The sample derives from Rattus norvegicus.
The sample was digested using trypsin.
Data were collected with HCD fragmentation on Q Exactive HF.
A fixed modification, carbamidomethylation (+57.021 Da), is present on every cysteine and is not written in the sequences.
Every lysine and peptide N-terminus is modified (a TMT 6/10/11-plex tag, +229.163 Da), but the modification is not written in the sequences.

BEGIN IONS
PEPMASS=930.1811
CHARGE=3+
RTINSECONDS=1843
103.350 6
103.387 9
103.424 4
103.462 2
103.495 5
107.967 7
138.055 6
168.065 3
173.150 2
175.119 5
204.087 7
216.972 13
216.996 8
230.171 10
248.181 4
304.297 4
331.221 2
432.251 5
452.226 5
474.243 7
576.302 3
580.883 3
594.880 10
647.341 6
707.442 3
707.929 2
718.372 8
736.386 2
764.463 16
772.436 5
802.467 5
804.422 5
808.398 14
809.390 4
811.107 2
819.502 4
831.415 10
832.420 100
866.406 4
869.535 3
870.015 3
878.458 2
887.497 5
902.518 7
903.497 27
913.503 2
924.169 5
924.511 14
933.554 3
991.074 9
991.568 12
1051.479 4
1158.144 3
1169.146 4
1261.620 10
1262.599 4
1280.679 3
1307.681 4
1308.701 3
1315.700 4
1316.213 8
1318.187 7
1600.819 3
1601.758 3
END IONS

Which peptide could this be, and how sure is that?
EDKKPQNPIQDNLENYR
Posterior probability: 0.99

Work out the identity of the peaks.
y1 +R at 175.119; y3 +NY at 452.226; y6 +NLE at 808.398; y8 +QD at 1051.479; y10 +PI at 1261.620; y15++ at 1158.144; y15+++ at 772.436; b2 +ED at 474.243; b4++ +KK at 594.880; b6++ +PQ at 707.442; b7++ +N at 764.463; b9++ +PI at 869.535; b10++ +Q at 933.554; b11++ +D at 991.074; b14++ +NLE at 1169.146; a1 at 331.221; prec-H2O+++ at 924.169; prec-NH3+++ at 924.511; cleaved tag at 230.171; b11++ 13C at 991.568